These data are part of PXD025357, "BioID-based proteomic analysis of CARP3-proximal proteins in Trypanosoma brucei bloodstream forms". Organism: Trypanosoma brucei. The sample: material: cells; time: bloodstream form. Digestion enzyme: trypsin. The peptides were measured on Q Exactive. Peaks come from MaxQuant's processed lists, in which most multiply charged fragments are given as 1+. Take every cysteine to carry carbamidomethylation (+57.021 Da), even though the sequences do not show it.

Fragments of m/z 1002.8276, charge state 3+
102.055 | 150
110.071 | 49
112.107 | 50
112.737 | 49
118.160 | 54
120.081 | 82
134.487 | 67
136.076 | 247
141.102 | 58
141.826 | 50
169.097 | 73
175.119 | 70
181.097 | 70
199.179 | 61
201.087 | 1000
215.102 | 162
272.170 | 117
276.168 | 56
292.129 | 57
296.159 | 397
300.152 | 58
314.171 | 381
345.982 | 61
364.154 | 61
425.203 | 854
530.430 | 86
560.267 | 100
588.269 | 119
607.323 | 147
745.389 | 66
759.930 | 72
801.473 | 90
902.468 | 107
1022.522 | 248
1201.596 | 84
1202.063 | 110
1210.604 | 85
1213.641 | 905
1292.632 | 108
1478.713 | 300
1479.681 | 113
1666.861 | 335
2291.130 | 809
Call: (-17.03)-QIAEYQSALESHPENIPAEDALEVITR - 90%
PTMs: cyclisation to pyroglutamate on the N-terminus
Formula: C131H204N34O47
From protein: Uncharacterized protein (Tb09.211.2700, Q38DN4)
Species: Trypanosoma brucei
Order not shown by the fragments: Q1-A3, S7-S11, P13-I16, P17-D20, A21-I25
Assignments: 201.09 (AE internal), 1213.64 (y11), 425.20 (b4), 2291.13 (y21), 296.16 (b3), 314.17 (IAE internal), 1666.86 (y15), 136.08 (imm. Y), 102.06 (imm. E), 607.32 (y11^2+), 588.27 (b5), 902.47 (y16^2+), 560.27 (a5), 801.47 (y7), 1201.60 (y22-NH3^2+), 169.10 (PA internal), 175.12 (y1), 141.10 (PA-CO internal), 292.13 (YQ internal), 276.17 (y2), 110.07 (imm. H)